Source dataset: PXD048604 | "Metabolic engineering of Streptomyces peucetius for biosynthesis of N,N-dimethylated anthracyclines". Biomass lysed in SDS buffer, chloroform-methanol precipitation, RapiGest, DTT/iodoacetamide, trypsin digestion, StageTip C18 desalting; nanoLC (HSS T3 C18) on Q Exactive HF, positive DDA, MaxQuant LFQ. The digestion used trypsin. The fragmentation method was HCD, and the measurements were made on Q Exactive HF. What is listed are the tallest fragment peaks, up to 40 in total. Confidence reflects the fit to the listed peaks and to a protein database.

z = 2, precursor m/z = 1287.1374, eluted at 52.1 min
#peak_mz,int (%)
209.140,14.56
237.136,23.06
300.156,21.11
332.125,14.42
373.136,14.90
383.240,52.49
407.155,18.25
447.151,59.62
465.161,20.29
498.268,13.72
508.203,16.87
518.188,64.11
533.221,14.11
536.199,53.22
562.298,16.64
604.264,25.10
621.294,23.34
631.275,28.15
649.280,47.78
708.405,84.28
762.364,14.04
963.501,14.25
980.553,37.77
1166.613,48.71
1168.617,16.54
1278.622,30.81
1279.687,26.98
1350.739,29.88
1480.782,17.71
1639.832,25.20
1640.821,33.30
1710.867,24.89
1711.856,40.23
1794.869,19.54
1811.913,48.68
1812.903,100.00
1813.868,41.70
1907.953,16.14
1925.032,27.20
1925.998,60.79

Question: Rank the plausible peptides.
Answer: EGYDAIITAC(+57.02)EALGEGSKPLDHVK (very high)

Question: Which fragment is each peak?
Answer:
383.240	y3
498.268	y4
708.405	y6
980.553	y9
1166.613	y11
1279.687	y12
1350.739	y13
1639.832	y15
1710.867	y16
1811.913	y17
465.161	b4
536.199	b5
649.280	b6
762.364	b7
1794.869	y17-NH3
1907.953	y18-NH3
332.125	b3-H2O
447.151	b4-H2O
518.188	b5-H2O
631.275	b6-H2O
508.203	a5
1278.622	precursor-NH3^2
209.140	internal HV-CO
237.136	internal HV
300.156	internal DAI
407.155	internal GYDA
562.298	internal PLDHV
1812.903	y17 isotope